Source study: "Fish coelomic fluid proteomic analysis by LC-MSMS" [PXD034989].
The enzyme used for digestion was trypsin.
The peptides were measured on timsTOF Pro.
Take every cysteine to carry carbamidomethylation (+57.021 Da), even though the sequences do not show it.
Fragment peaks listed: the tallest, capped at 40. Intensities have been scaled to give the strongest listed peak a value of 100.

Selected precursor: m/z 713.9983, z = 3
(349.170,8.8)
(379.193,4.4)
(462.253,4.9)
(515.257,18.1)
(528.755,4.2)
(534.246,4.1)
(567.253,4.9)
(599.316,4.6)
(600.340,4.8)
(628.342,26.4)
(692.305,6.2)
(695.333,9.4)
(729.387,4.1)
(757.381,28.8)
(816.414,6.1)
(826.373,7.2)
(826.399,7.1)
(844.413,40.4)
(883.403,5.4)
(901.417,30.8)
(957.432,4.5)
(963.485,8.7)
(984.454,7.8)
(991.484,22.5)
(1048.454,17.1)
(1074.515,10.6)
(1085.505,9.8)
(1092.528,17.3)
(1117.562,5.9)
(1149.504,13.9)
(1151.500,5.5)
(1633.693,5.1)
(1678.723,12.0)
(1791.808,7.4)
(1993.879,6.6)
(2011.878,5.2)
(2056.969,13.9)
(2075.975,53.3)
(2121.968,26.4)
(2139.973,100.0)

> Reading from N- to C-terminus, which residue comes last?
K, that is, lysine.

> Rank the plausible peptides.
RAETGLESFTM(+15.99)GMNHLSDK (very high)

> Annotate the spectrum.
y3 (349.17) | y4 (462.25) | y5 (599.32) | y8 (901.42) | y9 (1048.45) | y10 (1149.50) | y12++ (692.31) | b5 (515.26) | b6 (628.34) | b7 (757.38) | b7++ (379.19) | b8 (844.41) | b9 (991.48) | b10 (1092.53) | b15 (1678.72) | b16 (1791.81) | b18 (1993.88) | y8-H2O (883.40) | y9-CH4SO (984.45) | y10-CH4SO (1085.51) | b8-H2O (826.40) | b10-H2O (1074.52) | a6 (600.34) | a7 (729.39) | a8 (816.41) | a9 (963.49) | parent (2139.97)

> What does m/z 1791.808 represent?
It is b16 at m/z 1791.808: the first 16 residues (RAETGLESFTMGMNHL), charge 1+.

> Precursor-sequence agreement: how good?
The error is +0.3 ppm relative to the theoretical m/z of 713.9981.

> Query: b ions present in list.
b5, b6, b7, b8, b9, b10, b15, b16 and b18.

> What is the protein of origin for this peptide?
Cathepsin propeptide inhibitor domain-containing protein (A0A674F6M3, Salmo trutta), residues 49 to 67.